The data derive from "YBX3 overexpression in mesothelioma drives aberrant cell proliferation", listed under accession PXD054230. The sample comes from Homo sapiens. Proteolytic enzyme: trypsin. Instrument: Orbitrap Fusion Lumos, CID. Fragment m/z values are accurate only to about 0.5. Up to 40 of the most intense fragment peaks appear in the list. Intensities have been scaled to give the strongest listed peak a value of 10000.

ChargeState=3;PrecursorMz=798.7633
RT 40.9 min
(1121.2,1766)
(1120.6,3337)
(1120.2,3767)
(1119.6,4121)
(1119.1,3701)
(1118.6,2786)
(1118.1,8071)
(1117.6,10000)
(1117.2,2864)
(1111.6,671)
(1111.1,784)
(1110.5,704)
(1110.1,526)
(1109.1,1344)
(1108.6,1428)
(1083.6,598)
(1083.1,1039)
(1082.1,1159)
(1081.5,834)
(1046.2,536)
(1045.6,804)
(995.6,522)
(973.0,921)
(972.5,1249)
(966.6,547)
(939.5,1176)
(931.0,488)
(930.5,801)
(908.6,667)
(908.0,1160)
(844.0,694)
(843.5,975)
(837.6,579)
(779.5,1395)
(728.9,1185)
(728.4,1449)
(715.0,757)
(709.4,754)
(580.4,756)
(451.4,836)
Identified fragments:
451.4  y1
580.4  y2
837.6  y4
966.6  y5
728.4  y7²⁺
930.5  y11²⁺
939.5  b6
715.0  b8²⁺
779.5  b9²⁺
908.0  b11²⁺
972.5  b12²⁺
843.5  y9²⁺ or b10²⁺
Assignment: [TMTpro]-TESSTEGK[TMTpro]EQEEK[TMTpro], 90%
Error: -2.6 ppm | Matched intensity: 17% | Bonds covered: 6 of 12 | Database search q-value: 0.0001 | From protein: Matrin-3 (MATR3, P43243) | Residues whose order the peaks leave open: T1-E2, S3-E6, G7-K8, Q10-E11